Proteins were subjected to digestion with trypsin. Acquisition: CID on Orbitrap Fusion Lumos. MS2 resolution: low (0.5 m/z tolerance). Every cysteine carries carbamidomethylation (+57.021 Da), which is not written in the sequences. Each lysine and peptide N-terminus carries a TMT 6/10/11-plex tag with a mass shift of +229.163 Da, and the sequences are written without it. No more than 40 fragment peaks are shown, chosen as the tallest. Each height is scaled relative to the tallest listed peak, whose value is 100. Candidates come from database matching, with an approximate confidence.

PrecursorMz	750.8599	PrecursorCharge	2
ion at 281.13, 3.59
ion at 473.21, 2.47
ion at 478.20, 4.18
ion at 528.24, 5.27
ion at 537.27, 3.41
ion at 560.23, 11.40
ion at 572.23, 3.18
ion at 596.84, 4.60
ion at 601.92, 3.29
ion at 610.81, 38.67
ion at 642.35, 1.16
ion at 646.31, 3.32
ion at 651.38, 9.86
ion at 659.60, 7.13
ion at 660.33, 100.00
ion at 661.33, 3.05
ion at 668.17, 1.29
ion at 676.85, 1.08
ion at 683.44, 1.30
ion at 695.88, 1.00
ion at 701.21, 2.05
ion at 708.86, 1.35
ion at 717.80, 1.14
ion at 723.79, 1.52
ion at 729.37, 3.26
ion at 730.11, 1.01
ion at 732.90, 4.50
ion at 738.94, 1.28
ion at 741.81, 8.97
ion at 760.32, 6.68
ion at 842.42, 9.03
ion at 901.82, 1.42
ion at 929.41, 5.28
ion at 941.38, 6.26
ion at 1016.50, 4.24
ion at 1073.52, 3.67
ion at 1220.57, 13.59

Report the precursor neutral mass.
Using (m/z − 1.00728) × 2, the mass is 1499.705 Da.

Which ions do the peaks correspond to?
ion	m/z
b10	1220.57
b3	560.23
b6	842.42
precursor-H2O(2+)	741.81
y9	941.38
b7	929.41
b8	1016.50
b9	1073.52
y2	281.13
y5	572.23
b2	473.21

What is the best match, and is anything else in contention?
QDSPGQSSGFVY
How sure: 99%
Also possible: none found